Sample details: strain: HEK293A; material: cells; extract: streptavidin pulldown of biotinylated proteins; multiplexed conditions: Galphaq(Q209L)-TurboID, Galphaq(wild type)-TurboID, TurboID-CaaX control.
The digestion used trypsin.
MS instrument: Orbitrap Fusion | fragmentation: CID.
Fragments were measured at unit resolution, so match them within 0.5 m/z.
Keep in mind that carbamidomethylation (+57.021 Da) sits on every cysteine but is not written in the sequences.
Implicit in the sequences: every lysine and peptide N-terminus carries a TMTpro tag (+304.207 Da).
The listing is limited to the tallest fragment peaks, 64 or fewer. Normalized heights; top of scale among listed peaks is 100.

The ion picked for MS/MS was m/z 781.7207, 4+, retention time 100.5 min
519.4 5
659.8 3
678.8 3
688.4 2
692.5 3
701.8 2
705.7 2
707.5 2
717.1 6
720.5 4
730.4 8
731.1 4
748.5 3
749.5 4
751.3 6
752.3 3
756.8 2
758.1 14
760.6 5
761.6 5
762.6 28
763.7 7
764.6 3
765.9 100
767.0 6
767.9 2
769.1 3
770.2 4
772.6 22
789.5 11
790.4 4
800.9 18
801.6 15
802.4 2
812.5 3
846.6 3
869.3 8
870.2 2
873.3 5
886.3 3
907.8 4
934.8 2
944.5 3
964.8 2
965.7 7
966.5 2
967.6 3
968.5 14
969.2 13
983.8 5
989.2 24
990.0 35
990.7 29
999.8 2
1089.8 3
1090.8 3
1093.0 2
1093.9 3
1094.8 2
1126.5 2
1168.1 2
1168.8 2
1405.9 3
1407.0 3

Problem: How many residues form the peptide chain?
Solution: It contains 19 residues.

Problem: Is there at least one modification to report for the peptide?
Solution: Yes, the peptide is modified: oxidation on M6.

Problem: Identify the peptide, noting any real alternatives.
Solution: VDQIIM[+15.9949]AKPAGGPKPPSGK
Confidence: 99%

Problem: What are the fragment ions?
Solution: 692.5 = y(4)+ | 789.5 = y(5)+ | 717.1 = y(9)++ | 800.9 = y(11)++ | 519.4 = b(2)+ | 760.6 = b(4)+ | 762.6 = b(8)++ | 846.6 = b(10)++ | 772.6 = y(5)-NH3+ | 790.4 = y(5)+ isotope